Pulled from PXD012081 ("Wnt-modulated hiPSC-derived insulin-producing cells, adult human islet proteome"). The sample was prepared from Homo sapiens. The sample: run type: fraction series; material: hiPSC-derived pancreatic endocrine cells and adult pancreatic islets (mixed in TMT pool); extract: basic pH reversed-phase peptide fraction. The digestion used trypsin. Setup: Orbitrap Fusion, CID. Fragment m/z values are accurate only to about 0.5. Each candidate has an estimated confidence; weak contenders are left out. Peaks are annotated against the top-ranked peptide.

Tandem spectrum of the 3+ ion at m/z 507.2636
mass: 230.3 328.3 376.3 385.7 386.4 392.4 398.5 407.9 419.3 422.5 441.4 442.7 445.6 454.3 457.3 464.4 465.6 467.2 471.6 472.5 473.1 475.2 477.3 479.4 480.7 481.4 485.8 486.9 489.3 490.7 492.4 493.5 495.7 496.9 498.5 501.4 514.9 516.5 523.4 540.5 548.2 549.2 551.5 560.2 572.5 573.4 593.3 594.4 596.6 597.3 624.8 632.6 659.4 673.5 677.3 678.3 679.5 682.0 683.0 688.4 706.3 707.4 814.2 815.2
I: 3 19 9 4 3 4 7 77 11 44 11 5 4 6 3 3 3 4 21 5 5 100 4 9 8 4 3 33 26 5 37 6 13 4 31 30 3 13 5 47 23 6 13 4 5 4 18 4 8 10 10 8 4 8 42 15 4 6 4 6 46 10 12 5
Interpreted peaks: 419.3 = y3; 548.2 = y4; 677.3 = y5; 814.2 = y6; 407.9 = y6++; 514.9 = y8++; 492.4 = b2; 593.3 = b3; 706.3 = b4; 422.5 = b5++; 486.9 = b6++; 551.5 = b7++; 624.8 = b8++; 501.4 = prec-H2O+++; 493.5 = b2 isotope; 549.2 = y4 isotope; 594.4 = b3 isotope; 678.3 = y5 isotope; 707.4 = b4 isotope; 815.2 = y6 isotope
ID: [TMT6plex]-FDTIHEEFPR [99%]
Formula: C67[13C]4H103N16[15N]O20
Mass error: +1.3 ppm
Backbone bonds with an ion: 7 of 9
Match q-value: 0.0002
Organism: Homo sapiens
Stretches of unproven order: F1-D2, P9-R10